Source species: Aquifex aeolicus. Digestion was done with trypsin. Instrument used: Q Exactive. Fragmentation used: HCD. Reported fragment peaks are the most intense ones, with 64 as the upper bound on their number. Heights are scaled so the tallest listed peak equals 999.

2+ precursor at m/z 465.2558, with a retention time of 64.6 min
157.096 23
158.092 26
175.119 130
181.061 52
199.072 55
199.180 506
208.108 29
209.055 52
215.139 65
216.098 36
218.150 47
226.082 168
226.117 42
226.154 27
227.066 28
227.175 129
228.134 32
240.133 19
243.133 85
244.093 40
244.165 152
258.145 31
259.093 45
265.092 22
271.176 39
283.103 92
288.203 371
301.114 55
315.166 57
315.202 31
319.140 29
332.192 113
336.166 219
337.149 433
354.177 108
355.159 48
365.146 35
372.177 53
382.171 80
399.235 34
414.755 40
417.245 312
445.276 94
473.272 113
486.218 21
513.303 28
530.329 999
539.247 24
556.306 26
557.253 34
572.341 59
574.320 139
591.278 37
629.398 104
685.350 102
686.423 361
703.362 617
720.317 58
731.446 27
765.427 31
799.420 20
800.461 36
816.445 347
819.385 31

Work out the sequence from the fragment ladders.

The 2+ precursor at m/z 465.2558 corresponds to a neutral mass of 928.497 Da.

y ions in order from the C-terminus, measured from water plus a proton (19.018):
y1 175.119: +156.101 = R
y2 288.203: +113.084 = L/I
y3 417.245: +129.042 = E
y4 530.329: +113.084 = L/I
y5 629.398: +99.069 = V
y6 686.423: +57.025 = G
y7 800.461: +114.038 = N
From the last y ion to the whole peptide (MH+): 129.04 = E

b ladder (N-terminus first), start = proton (1.007):
b2 244.093: +243.086 = a mass that would fit D + Q, or E + N, or G + W
b3 301.114: +57.021 = G

This spectrum was matched to ENGVLEIR, which has a computed mass of 928.498 Da. Telling L from I takes more than these masses.

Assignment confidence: secure, 99%
Ion assignments: 157.096 int GV, 158.092 y1-NH3+, 175.119 y1+, 215.139 int LE-CO, 216.098 a2+, 226.082 b2-H2O+, 227.066 b2-NH3+, 243.133 int LE, 244.093 b2+, 271.176 y2-NH3+, 283.103 b3-H2O+, 288.203 y2+, 301.114 b3+, 315.202 y5++, 382.171 b4-H2O+, 399.235 y3-H2O+, 417.245 y3+, 513.303 y4-NH3+, 530.329 y4+, 629.398 y5+, 686.423 y6+, 800.461 y7+